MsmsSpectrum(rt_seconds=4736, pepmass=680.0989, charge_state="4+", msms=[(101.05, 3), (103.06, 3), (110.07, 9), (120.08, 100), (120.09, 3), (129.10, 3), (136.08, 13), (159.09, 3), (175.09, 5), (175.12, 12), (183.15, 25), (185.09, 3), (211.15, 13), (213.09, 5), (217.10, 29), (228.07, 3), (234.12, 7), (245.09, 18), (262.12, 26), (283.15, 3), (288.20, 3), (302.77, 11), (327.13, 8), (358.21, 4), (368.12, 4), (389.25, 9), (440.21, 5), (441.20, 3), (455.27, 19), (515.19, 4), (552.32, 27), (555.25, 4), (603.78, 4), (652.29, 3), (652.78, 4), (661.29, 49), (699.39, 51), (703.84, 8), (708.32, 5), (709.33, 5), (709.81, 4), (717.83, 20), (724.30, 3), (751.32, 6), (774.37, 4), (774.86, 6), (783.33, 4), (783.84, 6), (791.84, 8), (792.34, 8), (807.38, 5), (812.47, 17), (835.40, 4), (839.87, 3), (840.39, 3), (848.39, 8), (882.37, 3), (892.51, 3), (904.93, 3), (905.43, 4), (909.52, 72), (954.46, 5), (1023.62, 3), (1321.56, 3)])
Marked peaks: y1 +R = 175.12; y2 +L = 288.20; y3 +T = 389.25; y4 +Y = 552.32; y5 +F = 699.39; y6 +L = 812.47; y7 +P = 909.52; y7^2+ = 455.27; b2 +FN = 262.12; b13^2+ = 791.84; b14^2+ +L = 848.39; b15^2+ +L = 904.93; b2-17 = 245.09; b13-17^2+ = 783.33; b14-17^2+ = 839.87; a2 = 234.12; int. LP-28 = 183.15; int. PD-28 = 185.09; int. LP = 211.15; int. PD = 213.09; int. NPD = 327.13; int. PLF = 358.21; int. HDD = 368.12; int. PDNL = 440.21; int. FHDD = 515.19; int. PDNLMH = 708.32; imm(H) = 110.07; imm(F) = 120.08; imm(Y) = 136.08; b13-17^2+ 13C = 783.84; b13^2+ 13C = 792.34
Match: FNPDNLMHVFHDDLLPLFYTLR
How sure: 0.90
Elemental formula: C128H185N31O33S
Calculated monoisotopic mass: 2716.3472 Da
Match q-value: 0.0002
Precursor neutral mass: 2716.366 Da
Stretches of unproven order: F1-N2, P3-D13

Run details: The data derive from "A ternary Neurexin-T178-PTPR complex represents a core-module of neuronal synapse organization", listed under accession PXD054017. Species listed for the study: Mus musculus and Rattus norvegicus. Enzymatic digestion was performed using trypsin. MS/MS fragmentation: HCD.